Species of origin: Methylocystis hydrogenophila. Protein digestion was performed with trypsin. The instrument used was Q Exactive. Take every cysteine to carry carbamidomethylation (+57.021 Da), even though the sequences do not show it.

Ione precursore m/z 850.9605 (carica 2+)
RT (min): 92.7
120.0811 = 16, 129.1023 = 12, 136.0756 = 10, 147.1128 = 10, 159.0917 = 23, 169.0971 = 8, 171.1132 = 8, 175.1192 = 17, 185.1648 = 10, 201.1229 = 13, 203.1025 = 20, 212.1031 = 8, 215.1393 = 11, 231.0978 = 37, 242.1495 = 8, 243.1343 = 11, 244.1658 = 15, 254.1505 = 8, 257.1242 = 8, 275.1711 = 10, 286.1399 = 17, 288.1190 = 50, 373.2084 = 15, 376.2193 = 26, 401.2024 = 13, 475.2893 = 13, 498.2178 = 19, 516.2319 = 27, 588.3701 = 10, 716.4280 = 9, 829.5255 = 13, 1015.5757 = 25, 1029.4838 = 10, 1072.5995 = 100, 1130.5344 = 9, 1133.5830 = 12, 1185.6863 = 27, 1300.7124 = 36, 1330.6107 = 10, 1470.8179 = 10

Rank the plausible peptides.
TEGLDIGGELQLVTGAK
Chance of being right: 90%
Alternative assignments: none found

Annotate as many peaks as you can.
y1-H2O 129.1023, y1 147.1128, int GL 171.1132, y2-NH3 201.1229, a2 203.1025, int EL-CO 215.1393, b2 231.0978, int LQ 242.1495, int EL 243.1343, y3 275.1711, int GLD 286.1399, b3 288.1190, a4 373.2084, y4 376.2193, b4 401.2024, y5 475.2893, b5-H2O 498.2178, b5 516.2319, y6 588.3701, y7 716.4280, y10 1015.5757, y11 1072.5995, y12 1185.6863, y13 1300.7124, y15 1470.8179

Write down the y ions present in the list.
y1, y3, y4, y5, y6, y7, y10, y11, y12, y13 and y15.

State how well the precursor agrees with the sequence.
Calculated m/z: 850.9569; error: +4.2 ppm.